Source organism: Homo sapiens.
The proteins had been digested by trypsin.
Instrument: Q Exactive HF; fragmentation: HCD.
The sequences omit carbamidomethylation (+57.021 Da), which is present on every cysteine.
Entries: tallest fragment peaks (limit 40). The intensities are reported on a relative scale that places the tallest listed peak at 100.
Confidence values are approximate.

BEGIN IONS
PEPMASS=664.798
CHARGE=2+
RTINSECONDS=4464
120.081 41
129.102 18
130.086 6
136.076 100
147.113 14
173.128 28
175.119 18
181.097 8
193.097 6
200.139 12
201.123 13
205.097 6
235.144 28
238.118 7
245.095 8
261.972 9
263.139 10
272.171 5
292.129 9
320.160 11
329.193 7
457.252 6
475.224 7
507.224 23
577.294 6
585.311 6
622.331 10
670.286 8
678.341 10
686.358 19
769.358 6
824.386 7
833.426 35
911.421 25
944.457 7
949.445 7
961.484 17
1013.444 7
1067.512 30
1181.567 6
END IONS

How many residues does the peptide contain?
Number of residues: 11.

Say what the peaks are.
{"y_1": 147.113, "y_4": 507.224, "y_5": 670.286, "y_6": 769.358, "y_8": 1013.444, "b_2": 201.123, "y_1-H2O": 129.102, "y_1-NH3": 130.086, "y_8-CH4SO": 949.445, "a_2": 173.128, "Imm-Y": 136.076}

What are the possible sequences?
1. SLDPM[Oxidation]VYMNDK, 0.99
Looks chimeric with: FGYQFTQQGPR, 2+, precursor 664.82. Ions: y_1 175.119, b_2 205.097, y_2 272.171, y_3 329.193, y_4 457.252, y_5 585.311, y_6 686.358, y_7 833.426, y_8 961.484, y_10 1181.567